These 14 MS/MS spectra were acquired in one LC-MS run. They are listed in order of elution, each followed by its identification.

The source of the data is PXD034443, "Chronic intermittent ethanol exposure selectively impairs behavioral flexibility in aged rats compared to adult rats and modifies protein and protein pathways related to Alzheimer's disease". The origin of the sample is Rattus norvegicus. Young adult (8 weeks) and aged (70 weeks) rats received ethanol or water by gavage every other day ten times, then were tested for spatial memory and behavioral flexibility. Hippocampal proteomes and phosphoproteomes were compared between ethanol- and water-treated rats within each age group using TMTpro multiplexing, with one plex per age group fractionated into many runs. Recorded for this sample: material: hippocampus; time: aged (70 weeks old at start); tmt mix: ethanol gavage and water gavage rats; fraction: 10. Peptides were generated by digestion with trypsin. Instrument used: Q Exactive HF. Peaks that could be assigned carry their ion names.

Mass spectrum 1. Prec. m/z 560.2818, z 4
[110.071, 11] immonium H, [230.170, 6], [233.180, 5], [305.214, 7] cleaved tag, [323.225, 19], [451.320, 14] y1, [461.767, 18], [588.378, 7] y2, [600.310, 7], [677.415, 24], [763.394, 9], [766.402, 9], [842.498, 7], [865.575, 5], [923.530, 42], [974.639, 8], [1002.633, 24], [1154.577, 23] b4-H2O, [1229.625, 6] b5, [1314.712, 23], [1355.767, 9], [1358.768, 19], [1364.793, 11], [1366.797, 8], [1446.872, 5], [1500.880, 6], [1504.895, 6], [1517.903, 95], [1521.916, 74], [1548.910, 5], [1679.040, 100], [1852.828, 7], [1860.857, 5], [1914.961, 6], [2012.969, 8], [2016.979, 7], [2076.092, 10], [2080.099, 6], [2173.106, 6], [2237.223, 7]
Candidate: (+304.21)-C(+57.02)K(+304.21)DC(+57.02)GM(+15.99)NC(+57.02)HK(+304.21)
Probability: 90%

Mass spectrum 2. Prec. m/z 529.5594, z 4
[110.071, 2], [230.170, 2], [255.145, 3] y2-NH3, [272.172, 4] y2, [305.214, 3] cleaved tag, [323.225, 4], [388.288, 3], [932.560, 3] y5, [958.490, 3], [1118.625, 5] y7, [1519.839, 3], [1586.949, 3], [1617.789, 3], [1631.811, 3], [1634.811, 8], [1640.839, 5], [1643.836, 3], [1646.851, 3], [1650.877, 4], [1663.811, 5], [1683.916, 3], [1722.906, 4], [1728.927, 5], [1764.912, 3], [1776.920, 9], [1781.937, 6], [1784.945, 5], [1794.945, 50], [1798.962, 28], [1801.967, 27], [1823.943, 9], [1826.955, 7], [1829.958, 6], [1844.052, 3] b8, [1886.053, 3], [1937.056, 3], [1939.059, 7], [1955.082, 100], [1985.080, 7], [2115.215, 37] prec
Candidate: (+304.21)-MK(+304.21)EGENNK(+304.21)PR
Probability: 90%

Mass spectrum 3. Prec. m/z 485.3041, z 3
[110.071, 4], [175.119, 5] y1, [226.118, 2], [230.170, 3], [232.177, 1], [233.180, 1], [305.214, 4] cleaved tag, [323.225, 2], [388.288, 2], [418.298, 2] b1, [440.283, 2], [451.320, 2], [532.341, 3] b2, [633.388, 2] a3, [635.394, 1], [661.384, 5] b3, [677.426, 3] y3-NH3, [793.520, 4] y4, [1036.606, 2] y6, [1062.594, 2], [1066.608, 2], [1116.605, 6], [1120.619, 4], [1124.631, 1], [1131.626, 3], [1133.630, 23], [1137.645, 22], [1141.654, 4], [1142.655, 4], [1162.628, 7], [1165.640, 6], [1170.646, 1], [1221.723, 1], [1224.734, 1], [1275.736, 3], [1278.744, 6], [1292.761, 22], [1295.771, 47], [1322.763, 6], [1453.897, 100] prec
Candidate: (+304.21)-LNEVSK(+304.21)R
Probability: 90%

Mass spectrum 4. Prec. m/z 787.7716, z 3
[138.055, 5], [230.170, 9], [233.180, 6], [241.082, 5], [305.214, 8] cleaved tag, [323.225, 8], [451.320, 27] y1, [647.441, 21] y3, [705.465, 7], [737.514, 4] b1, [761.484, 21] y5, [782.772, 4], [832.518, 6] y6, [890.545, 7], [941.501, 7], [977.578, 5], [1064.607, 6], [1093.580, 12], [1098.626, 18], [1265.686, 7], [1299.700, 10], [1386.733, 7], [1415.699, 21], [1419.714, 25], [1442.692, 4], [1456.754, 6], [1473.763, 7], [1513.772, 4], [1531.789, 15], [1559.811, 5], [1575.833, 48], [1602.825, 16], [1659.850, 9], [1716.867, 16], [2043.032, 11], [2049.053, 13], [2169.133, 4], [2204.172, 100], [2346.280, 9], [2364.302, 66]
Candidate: (+304.21)-K(+304.21)MNDSNSSGAGGPVK(+304.21)
Probability: 90%

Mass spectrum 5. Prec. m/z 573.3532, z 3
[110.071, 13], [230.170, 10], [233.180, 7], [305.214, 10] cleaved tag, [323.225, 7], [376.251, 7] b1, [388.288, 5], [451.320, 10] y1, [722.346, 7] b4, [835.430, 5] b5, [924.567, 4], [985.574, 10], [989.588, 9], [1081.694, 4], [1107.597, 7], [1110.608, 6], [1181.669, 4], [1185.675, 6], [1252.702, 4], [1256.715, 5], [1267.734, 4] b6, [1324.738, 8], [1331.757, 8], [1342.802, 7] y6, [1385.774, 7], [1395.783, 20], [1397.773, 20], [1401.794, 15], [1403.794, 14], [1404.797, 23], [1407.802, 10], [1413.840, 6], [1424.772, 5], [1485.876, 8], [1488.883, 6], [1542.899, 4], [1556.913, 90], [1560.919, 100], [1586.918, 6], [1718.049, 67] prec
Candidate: (+304.21)-AC(+57.02)GELK(+304.21)K(+304.21)
Probability: 85%
Not ruled out: (+304.21)-AC(+57.02)ADK(+304.21)LK(+304.21) (confidence 5%)
The fragments do not clearly separate these candidates.

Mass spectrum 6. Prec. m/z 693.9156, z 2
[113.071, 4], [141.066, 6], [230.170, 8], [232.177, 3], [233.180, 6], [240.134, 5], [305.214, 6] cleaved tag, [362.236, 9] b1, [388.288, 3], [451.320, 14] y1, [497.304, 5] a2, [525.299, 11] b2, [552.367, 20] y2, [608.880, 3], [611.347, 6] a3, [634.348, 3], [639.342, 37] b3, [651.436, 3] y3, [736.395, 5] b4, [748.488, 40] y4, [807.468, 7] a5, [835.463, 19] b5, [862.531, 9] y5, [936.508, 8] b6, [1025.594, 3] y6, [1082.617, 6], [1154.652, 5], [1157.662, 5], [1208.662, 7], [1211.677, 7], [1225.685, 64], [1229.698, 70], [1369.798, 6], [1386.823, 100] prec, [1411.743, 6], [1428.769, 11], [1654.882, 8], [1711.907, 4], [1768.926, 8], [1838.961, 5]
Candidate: (+304.21)-GYNPVTK(+304.21)
Probability: 99%

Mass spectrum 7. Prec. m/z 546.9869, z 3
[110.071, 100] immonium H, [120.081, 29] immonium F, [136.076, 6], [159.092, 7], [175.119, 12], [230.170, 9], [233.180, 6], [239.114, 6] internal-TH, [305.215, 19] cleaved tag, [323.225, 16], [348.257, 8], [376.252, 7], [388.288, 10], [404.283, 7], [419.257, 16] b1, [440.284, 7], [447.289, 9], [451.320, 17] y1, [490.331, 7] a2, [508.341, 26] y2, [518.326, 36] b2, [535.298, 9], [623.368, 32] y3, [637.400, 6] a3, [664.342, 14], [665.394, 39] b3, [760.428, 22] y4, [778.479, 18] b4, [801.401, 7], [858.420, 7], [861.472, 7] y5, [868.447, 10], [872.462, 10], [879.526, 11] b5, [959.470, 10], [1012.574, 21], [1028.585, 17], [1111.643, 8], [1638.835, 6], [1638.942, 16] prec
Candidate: (+304.21)-NVFLTHDGK(+304.21)
Probability: 99%

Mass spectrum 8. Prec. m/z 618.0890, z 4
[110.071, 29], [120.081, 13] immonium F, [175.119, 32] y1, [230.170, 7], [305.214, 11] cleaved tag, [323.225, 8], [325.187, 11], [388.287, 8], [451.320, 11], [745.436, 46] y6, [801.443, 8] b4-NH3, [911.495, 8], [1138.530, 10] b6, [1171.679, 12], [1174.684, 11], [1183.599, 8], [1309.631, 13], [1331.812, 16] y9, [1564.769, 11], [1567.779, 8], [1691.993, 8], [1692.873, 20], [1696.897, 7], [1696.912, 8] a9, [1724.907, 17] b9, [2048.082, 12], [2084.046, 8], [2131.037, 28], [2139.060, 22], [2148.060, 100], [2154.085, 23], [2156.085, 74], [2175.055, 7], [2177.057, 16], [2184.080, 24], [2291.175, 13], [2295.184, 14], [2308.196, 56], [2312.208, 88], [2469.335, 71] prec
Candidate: (+304.21)-VREEC(+57.02)C(+57.02)PGK(+304.21)PLNVFR
Probability: 90%

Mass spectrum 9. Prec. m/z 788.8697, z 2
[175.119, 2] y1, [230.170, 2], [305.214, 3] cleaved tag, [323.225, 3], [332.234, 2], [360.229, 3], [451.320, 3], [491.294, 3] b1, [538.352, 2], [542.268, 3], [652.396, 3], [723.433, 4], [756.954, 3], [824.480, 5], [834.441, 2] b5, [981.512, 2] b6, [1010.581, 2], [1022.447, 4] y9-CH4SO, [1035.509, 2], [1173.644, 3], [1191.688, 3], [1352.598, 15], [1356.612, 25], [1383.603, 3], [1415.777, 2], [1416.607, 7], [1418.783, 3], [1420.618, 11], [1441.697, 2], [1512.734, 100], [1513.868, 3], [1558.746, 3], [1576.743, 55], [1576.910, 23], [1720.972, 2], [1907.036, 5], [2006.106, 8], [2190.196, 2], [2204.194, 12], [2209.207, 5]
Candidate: (+304.21)-WGSQAFC(+57.02)NM(+15.99)R
Probability: 90%

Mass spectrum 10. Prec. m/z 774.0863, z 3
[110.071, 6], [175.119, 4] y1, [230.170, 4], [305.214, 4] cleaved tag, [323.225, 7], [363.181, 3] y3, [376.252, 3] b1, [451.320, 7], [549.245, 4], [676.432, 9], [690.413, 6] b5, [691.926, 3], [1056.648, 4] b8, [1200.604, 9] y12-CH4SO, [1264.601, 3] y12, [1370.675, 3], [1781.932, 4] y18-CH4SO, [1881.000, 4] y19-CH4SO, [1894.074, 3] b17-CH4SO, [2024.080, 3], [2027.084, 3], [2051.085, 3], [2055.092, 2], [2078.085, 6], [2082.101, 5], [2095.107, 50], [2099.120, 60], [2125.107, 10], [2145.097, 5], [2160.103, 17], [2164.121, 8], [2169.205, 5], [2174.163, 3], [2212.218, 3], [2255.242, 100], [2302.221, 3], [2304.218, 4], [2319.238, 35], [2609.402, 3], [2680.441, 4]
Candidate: (+304.21)-AVSGAPLRPGTVLGTM(+15.99)EMGR
Probability: 85%

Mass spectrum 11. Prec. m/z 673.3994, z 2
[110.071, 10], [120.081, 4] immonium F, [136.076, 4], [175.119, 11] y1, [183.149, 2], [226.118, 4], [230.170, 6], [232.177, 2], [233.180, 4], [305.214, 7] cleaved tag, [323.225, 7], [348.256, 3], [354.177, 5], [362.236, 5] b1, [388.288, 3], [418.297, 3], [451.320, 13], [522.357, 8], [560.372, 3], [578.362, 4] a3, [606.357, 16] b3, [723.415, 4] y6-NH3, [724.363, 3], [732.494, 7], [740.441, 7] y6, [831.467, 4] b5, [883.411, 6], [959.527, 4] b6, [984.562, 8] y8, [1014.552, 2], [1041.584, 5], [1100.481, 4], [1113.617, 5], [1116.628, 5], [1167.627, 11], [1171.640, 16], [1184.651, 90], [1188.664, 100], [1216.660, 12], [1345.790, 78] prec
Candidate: (+304.21)-GPFPQQLVR
Probability: 90%

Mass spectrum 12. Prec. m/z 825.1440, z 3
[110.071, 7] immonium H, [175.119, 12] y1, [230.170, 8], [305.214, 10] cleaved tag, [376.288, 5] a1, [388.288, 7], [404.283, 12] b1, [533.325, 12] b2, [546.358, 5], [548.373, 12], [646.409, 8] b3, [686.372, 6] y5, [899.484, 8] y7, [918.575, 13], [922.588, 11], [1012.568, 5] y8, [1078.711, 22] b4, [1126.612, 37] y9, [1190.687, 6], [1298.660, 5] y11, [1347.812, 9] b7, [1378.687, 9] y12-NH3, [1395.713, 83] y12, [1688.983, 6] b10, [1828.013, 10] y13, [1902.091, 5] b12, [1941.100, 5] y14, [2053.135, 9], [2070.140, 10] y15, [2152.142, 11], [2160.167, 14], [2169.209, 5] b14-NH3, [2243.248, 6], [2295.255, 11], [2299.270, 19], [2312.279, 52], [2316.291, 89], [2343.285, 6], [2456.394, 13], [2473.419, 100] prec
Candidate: (+304.21)-VELK(+304.21)PGDNLNVNFHLR
Probability: 99%

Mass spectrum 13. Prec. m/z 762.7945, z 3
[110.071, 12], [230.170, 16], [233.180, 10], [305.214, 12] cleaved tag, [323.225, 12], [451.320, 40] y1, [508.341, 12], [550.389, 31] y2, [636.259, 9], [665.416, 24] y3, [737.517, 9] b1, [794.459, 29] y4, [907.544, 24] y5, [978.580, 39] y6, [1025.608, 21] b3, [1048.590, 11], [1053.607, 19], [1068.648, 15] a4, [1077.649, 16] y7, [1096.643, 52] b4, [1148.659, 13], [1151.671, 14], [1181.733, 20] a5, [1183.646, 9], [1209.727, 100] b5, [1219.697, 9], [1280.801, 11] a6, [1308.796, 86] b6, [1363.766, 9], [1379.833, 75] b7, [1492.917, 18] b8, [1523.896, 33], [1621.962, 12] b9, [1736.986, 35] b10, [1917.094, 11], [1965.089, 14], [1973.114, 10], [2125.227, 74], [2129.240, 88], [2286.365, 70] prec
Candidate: (+304.21)-K(+304.21)QC(+57.02)ALVALEDVK(+304.21)
Probability: 99%

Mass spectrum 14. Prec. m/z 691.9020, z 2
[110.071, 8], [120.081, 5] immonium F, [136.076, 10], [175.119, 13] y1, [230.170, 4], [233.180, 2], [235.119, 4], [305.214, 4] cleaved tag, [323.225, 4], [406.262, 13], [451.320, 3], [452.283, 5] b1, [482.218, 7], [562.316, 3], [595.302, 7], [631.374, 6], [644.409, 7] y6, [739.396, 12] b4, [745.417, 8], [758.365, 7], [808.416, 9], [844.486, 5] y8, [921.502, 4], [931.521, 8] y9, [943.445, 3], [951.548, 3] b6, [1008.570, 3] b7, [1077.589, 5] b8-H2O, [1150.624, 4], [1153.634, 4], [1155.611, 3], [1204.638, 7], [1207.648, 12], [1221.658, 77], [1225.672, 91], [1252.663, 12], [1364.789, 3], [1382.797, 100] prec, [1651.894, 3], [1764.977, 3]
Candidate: (+304.21)-FSAEVLGSLR
Probability: 90%